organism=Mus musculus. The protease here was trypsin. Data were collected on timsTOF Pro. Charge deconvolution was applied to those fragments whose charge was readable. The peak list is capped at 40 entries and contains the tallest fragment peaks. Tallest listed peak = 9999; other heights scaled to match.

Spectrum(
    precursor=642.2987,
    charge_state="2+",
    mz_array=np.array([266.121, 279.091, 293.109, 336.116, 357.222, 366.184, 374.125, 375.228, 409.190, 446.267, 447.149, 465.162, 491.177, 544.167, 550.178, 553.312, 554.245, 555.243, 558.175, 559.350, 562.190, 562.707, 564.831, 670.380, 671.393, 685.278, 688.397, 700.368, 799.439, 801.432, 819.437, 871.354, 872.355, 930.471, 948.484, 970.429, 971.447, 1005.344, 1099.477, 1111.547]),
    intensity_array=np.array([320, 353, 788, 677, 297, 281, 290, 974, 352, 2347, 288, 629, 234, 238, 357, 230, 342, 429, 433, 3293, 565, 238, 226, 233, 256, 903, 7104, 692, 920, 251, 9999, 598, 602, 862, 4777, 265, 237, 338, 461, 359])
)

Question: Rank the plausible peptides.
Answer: GDYEMEIASLR (0.99)

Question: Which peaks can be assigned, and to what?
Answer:
y3	375.228
y4	446.267
y5	559.350
y6	688.397
y7	819.437
y8	948.484
y9	1111.547
b3	336.116
b4	465.162
y3-H2O	357.222
y6-H2O	670.380
y7-H2O	801.432
y8-H2O	930.471
b4-H2O	447.149

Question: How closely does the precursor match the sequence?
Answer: The expected m/z is 642.3005, making the error -2.7 ppm.

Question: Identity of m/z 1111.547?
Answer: The ion at m/z 1111.547 is y9, corresponding to the last 9 residues (YEMEIASLR), charge 1+.

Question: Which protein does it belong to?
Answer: Coiled-coil domain-containing protein 136 (Ccdc136, Q3TVA9), residues 188 to 198.